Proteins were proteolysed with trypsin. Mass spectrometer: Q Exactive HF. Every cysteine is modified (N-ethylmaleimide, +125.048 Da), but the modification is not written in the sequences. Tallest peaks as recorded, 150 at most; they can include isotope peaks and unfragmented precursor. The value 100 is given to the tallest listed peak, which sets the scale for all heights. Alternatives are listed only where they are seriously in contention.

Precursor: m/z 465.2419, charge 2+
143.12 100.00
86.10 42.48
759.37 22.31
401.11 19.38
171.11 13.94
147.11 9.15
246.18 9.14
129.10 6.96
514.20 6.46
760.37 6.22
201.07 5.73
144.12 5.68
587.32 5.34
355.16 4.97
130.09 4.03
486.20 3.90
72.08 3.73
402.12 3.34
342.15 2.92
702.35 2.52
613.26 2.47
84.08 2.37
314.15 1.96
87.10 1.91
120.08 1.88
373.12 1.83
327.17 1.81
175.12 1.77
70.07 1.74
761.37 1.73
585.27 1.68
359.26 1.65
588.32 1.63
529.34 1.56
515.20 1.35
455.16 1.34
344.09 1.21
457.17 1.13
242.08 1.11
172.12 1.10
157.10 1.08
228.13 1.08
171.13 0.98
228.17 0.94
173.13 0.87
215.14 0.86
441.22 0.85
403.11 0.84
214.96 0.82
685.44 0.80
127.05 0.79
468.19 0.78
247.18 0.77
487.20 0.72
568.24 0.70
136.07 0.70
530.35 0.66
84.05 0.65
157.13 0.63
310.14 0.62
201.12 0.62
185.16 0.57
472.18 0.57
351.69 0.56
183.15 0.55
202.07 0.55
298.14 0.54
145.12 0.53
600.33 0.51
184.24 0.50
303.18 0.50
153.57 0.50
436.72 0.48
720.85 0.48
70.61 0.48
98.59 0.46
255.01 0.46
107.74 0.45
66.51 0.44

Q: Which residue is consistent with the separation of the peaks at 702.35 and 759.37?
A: Difference 57.02, in line with glycine (G) (residue mass 57.02).

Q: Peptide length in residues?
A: Residue count: 8.

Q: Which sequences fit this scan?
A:
- GLGDCLVK	0.99

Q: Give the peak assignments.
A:
y1 147.11
y2 246.18
y3 359.26
y4 587.32
y5 702.35
y6 759.37
b2 171.11
b3 228.13
y1-H2O 129.10
y1-NH3 130.09
y2-H2O 228.17
a2 143.12
CL-CO internal 314.15
CL internal 342.15
DC internal 344.09
GDC internal 401.11
CLV internal 441.22
DCL internal 457.17
LGDC internal 514.20
immonium V 72.08
immonium K-NH3 84.08
immonium L/I 86.10
immonium L/I iso1 87.10
a2 iso1 144.12
a2 iso2 145.12
b2 iso1 172.12
y2 iso1 247.18
GDC internal iso1 402.12
LGDC internal iso1 515.20
y4 iso1 588.32
y6 iso1 760.37
y6 iso2 761.37

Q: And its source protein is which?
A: ADP/ATP translocase 2 (Slc25a5, Q09073), residues 156 to 163; number of other genes with the same peptide: 1.